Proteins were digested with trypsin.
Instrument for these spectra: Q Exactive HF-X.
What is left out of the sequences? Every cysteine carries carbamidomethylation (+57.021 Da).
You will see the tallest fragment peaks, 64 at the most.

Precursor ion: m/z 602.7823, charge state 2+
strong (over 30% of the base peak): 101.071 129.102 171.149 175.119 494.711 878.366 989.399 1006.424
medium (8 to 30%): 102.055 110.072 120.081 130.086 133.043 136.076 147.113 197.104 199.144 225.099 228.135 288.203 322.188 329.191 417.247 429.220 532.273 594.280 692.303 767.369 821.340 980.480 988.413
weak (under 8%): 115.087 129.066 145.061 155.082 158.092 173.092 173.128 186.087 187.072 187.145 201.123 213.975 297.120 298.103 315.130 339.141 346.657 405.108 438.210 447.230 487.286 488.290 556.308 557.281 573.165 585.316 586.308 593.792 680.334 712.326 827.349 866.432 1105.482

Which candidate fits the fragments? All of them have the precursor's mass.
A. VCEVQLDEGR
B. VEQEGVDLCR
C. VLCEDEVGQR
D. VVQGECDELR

Choice D, VVQGECDELR. Matched ions (b and y): 2 for A, 2 for B, 2 for C and 11 for D.

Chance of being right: 0.99
Ions assigned: 175.119 [y1] | 288.203 [y2] | 417.247 [y3] | 532.273 [y4] | 692.303 [y5] | 346.657 [y5²⁺] | 821.340 [y6] | 878.366 [y7] | 1006.424 [y8] | 1105.482 [y9] | 199.144 [b2] | 158.092 [y1-NH3] | 988.413 [y8-H2O] | 989.399 [y8-NH3] | 494.711 [y8-H2O²⁺] | 171.149 [a2] | 186.087 [int QG] | 187.072 [int GE] | 228.135 [int VQ] | 297.120 [int QGE-H2O] | 315.130 [int QGE] | 405.108 [int ECD] | 101.071 [immonium Q] | 102.055 [immonium E] | 133.043 [immonium C(cam)]